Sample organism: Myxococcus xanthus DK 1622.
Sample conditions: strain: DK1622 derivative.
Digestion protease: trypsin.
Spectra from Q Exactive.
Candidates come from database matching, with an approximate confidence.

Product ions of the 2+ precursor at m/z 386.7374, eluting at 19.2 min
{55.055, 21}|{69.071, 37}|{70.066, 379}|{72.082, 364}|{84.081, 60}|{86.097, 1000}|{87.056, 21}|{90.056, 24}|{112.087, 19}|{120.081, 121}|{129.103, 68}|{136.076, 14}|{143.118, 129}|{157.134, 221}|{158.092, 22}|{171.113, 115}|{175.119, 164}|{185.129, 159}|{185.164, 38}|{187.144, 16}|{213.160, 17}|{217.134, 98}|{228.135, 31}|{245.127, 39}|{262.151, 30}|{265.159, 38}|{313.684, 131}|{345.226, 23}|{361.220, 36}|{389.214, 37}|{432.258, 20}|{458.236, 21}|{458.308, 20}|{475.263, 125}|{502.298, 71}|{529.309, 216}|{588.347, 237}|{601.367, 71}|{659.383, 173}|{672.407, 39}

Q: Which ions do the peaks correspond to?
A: 175.119: y1 | 262.151: y2 | 361.220: y3 | 475.263: y4 | 588.347: y5 | 659.383: y6 | 185.129: b2 | 158.092: y1-NH3 | 245.127: y2-NH3 | 458.236: y4-NH3 | 157.134: a2 | 228.135: LN internal | 72.082: immonium V | 86.097: immonium L/I | 87.056: immonium N | 112.087: immonium R-NH3

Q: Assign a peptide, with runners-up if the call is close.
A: IALNVSR
P(correct): 99%

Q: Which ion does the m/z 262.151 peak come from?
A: Ion y2 is the peak at m/z 262.151: the last 2 residues (SR), charge 1+.

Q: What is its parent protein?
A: Lipoprotein (MXAN_7220, Q1CW90), residues 173 to 179.

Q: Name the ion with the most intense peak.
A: mz=86.097; ion=immonium L/I; description=the immonium ion of leucine or isoleucine

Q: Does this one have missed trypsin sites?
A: None.